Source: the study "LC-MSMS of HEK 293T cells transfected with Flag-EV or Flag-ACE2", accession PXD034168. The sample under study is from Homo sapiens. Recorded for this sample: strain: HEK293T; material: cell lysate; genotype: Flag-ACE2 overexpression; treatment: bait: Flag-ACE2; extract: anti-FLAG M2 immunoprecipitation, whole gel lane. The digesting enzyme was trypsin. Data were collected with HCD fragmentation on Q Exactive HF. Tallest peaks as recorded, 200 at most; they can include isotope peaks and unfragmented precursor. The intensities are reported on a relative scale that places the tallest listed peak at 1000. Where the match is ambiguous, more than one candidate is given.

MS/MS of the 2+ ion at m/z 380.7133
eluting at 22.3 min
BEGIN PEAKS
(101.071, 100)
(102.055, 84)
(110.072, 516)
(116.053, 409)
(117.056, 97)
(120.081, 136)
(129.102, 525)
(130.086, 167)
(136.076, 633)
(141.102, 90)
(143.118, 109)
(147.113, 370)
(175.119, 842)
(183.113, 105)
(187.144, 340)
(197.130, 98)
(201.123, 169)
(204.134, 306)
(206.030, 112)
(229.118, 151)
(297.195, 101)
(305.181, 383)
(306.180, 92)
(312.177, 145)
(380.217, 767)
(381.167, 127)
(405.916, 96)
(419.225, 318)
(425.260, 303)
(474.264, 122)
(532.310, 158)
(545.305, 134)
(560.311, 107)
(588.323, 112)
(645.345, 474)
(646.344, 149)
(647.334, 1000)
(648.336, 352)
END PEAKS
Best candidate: IDLNTGK
ID confidence: confident
Not ruled out: none
Modified residues: none; Calculated mass: 759.4127 Da; Explained intensity: 38%; Bond coverage: 6 of 6; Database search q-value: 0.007; From protein: DNA polymerase alpha catalytic subunit (POLA1, P09884); Position in protein: 396-402; Organism: Homo sapiens; Neutral mass: 759.412 Da; Order not fixed by the main ion series: none
Peak identities: 147.113 (y1), 204.134 (y2), 305.181 (y3), 419.225 (y4), 532.310 (y5), 647.334 (y6), 229.118 (b2), 129.102 (y1-H2O), 130.086 (y1-NH3), 201.123 (a2), 648.336 (y6 isotope)